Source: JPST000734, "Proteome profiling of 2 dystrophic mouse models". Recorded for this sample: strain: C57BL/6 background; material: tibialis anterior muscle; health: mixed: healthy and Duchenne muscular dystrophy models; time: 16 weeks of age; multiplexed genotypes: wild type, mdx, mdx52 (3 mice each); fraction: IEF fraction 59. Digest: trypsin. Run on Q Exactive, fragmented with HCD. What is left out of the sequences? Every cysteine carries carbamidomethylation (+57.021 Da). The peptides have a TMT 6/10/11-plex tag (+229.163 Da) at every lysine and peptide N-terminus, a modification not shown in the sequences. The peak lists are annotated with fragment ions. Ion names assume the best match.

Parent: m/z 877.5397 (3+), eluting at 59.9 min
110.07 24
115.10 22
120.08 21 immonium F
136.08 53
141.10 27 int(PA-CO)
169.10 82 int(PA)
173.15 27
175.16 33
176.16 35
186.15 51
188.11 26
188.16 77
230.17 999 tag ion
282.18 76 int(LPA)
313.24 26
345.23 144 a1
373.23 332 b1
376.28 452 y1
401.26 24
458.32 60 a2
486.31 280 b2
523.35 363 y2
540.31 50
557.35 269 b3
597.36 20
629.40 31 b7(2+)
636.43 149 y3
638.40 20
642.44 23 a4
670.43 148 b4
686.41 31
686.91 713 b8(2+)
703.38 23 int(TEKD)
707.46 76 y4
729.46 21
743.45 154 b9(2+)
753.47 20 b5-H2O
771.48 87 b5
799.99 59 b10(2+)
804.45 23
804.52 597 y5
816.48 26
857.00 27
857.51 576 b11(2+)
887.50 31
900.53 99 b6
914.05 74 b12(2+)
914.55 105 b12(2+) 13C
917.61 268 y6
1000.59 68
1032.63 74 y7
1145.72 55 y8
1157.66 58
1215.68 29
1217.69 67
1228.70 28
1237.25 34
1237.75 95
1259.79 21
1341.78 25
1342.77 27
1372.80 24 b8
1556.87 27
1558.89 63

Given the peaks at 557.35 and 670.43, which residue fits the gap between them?
Observed 113.08, residue mass 113.08, matched to leucine or isoleucine (L/I).

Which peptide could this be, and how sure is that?
E(+14.02)LALTEKDIIDLPALFK
Confidence: highly likely

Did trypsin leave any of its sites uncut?
Number missed: 1, directly after K7.